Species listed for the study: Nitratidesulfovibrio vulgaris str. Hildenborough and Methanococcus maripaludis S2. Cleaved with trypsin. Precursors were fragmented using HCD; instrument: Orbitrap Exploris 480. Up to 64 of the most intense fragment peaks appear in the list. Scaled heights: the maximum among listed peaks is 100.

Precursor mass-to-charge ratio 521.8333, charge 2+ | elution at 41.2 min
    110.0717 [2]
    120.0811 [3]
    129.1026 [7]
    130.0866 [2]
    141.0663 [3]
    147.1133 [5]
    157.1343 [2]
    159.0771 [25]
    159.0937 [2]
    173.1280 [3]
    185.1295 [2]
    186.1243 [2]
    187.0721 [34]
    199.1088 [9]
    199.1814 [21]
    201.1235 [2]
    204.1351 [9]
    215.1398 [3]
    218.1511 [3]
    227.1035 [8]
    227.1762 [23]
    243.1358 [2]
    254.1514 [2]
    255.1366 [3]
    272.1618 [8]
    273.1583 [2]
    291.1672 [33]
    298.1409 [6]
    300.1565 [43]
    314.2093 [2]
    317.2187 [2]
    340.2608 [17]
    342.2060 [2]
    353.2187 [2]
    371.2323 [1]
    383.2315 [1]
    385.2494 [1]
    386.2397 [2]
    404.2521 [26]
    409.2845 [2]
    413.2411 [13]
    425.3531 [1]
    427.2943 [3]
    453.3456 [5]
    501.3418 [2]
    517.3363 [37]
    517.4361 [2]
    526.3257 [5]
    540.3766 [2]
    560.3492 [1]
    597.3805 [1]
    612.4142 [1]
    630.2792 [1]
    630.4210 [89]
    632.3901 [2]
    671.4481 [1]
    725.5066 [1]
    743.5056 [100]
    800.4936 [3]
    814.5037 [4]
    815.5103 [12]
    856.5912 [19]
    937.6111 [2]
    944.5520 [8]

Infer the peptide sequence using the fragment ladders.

Precursor m/z 521.8333 at 2+ works out to 1041.652 Da neutral mass.

The y-ion series, read from the C-terminus, with a start of 19.018 (water plus a proton):
y1 147.1133: +128.0955 = K
y2 204.1351: +57.0218 = G
y3 291.1672: +87.0321 = S
y4 404.2521: +113.0849 = L/I
y5 517.3363: +113.0842 = L/I
y6 630.4210: +113.0847 = L/I
y7 743.5056: +113.0846 = L/I
y8 856.5912: +113.0856 = L/I
Subtracting the last y ion from MH+: 186.07 = a gap (could be W, or A + D, or E + G, in either order)

From the N-terminus, the b series, with one proton (1.007) as its origin:
b? 187.0721: +186.0648 = a gap (could be W, or A + D, or E + G, in either order)
b? 300.1565: +113.0844 = L/I
b? 413.2411: +113.0846 = L/I
b? 526.3257: +113.0846 = L/I

Partial sequence: <gap 186.0648>LLLLLSGK. L stands for leucine or isoleucine, which have the same mass.

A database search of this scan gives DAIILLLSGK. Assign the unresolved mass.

The gap of 186.0648 is DA, calculated 186.064.
The whole peptide comes to 1041.643 Da, against 1041.652 measured.

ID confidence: 99%
Interpreted peaks:
743.5056 → y7
630.4210 → y6
300.1565 → b3
517.3363 → y5
187.0721 → b2
291.1672 → y3
404.2521 → y4
159.0771 → a2
227.1762 → II internal
199.1814 → II-CO internal
856.5912 → y8
340.2608 → IIL internal
413.2411 → b4
204.1351 → y2
272.1618 → a3
129.1026 → y1-H2O
147.1133 → y1
526.3257 → b5
453.3456 → IILL internal
427.2943 → LLLS internal
173.1280 → LS-CO internal
314.2093 → LLS internal
157.1343 → AI-CO internal
130.0866 → y1-NH3
386.2397 → y4-H2O
201.1235 → LS internal
273.1583 → y3-H2O
185.1295 → AI internal
186.1243 → y2-H2O
612.4142 → y6-H2O
371.2323 → LLSG internal